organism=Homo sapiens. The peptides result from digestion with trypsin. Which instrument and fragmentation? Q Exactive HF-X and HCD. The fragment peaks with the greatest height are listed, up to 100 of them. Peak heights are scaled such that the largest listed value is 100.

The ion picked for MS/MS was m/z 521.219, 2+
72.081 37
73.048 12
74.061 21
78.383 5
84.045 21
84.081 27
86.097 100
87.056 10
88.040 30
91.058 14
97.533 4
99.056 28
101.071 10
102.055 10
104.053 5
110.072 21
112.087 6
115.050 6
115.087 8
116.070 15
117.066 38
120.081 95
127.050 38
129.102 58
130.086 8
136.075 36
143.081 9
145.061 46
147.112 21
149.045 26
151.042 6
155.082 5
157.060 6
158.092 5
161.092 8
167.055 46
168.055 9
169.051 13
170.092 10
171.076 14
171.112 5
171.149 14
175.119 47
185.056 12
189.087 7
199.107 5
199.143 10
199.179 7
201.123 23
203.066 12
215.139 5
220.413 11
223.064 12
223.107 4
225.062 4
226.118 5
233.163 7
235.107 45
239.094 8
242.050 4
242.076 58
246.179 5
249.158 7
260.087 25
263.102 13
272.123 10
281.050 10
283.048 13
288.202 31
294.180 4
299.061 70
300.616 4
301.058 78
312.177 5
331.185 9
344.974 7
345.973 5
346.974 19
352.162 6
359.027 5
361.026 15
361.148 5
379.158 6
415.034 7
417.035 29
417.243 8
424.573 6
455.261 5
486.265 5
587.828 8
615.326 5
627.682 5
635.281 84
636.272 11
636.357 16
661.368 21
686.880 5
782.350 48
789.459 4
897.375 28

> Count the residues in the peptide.
Residue count: 9.

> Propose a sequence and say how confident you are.
GSDFDCELR
Certainty: almost certain, 99%

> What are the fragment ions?
175.119 -> y1, 288.202 -> y2, 417.243 -> y3, 635.281 -> y5, 782.350 -> y6, 897.375 -> y7, 145.061 -> b2, 260.087 -> b3, 158.092 -> y1-NH3, 127.050 -> b2-H2O, 242.076 -> b3-H2O, 117.066 -> a2, 84.045 -> imm. E-H2O, 86.097 -> imm. L/I, 88.040 -> imm. D, 102.055 -> imm. E, 112.087 -> imm. R-NH3, 120.081 -> imm. F

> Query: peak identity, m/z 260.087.
The m/z 260.087 peak is b3, meaning the first 3 residues (GSD), charge 1+.

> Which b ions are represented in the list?
b2 and b3.